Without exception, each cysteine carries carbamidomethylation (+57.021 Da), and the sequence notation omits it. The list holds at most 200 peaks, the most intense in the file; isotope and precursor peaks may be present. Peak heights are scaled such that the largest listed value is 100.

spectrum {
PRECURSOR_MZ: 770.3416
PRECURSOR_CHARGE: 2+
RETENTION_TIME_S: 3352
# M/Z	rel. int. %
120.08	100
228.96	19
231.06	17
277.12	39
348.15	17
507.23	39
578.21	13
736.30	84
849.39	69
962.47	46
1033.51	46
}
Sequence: DDFEALLNDSMGGR (prob. 90%)
Molecular formula: C63H98N18O25S
Calculated monoisotopic mass: 1538.6671 Da
Precursor error: +1.0 ppm
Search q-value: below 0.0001
Source protein: 30S ribosomal protein S1 (CCNA_03702, A0A0H3CCW5)
Protein positions: 12-25
Measured neutral mass: 1538.669 Da
Order taken from the database: F3-E4, N8-D9, S10-R14
Fragment assignments: 120.08 (imm. F), 736.30 (y7), 849.39 (y8), 962.47 (y9), 1033.51 (y10), 277.12 (int FE), 507.23 (y5), 231.06 (b2), 348.15 (int FEA), 578.21 (b5)

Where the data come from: Material from Caulobacter vibrioides was analysed. Sample conditions: strain: NA1000 derivative; material: cells; extract: anti-FLAG co-immunoprecipitation after formaldehyde crosslinking. Proteins were subjected to digestion with trypsin. MS/MS on Q Exactive Plus, fragmentation by HCD.